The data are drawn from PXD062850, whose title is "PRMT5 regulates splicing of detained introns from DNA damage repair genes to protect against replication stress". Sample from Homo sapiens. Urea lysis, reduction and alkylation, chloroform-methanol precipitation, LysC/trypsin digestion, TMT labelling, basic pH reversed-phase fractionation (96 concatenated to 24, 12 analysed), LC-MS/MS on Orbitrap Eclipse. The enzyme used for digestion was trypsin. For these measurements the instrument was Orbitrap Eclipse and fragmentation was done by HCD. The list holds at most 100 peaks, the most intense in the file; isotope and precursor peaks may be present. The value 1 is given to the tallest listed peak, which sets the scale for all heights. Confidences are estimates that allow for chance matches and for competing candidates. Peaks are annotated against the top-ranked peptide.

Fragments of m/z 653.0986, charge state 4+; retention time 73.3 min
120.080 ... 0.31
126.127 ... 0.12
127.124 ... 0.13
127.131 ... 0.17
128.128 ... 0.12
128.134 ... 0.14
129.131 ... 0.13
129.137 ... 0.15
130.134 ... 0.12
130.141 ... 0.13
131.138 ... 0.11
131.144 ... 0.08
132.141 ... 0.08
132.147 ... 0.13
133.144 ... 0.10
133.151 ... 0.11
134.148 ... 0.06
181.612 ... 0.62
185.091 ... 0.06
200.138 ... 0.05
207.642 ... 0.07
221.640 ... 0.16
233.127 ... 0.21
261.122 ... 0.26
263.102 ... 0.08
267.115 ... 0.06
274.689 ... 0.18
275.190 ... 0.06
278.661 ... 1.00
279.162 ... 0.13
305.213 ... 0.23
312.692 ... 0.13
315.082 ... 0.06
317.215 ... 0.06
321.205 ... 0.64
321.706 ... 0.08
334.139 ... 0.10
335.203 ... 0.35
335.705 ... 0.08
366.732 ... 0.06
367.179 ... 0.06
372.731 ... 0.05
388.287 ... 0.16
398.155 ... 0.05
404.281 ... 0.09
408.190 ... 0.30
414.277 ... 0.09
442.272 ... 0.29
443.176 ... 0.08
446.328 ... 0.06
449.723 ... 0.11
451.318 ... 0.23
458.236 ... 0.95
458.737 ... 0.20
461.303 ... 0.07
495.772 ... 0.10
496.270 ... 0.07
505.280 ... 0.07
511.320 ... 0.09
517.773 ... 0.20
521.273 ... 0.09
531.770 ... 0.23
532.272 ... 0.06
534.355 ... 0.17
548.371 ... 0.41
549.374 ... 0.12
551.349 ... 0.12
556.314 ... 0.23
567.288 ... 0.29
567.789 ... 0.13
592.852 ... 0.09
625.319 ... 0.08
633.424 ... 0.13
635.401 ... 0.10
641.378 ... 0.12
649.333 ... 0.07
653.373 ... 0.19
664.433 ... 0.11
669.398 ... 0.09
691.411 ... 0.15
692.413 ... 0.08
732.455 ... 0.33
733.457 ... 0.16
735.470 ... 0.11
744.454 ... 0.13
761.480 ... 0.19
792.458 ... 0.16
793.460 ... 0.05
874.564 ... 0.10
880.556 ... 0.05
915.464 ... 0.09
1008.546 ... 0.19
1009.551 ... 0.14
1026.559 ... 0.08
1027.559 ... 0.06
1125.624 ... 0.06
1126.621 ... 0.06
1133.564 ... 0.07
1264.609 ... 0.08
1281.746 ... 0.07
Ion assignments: 451.318 is y1 +K(+304.21), 442.272 is b1 +(+304.21)-H, 221.640 is b1^2, 556.314 is b2 +N, 278.661 is b2^2, 669.398 is b3 +I, 335.203 is b3^2, 915.464 is b5 +MD, 458.236 is b5^2, 531.770 is b6^2 +F, 1133.564 is b7 +A, 567.288 is b7^2, 1264.609 is b8 +M, 534.355 is y2-CH4SO, 633.424 is y3-CH4SO, 761.480 is y4-CH4SO, 874.564 is y5-CH4SO, 1281.746 is y8-CH4SO, 449.723 is b5-NH3^2, 414.277 is a1, 334.139 is int(DFA), 408.190 is int(PYF), 521.273 is int(PYFI), 649.333 is int(PYFIQ), 120.080 is immonium F, 305.213 is intact tag, 126.127 is reporter, 127.124 is reporter, 127.131 is reporter, 128.128 is reporter, 128.134 is reporter, 129.131 is reporter, 129.137 is reporter, 130.134 is reporter, 130.141 is reporter, 131.138 is reporter, 131.144 is reporter, 132.141 is reporter, 132.147 is reporter, 133.144 is reporter, 133.151 is reporter, 134.148 is reporter, 279.162 is b2^2 isotope, 335.705 is b3^2 isotope, 458.737 is b5^2 isotope, 532.272 is b6^2 isotope, 567.789 is b7^2 isotope
Sequences that fit:
* (+304.21)-HNIMDFAMPYFIQVM(+15.99)K(+304.21) (65%)
* (+304.21)-HNIMDFAM(+15.99)PYFIQVMK(+304.21) (20%)
Positional isomers that this scan does not fully resolve.
From protein: Clathrin heavy chain 1 (CLTC, Q00610)
Position in protein: 1589-1604
Species: Homo sapiens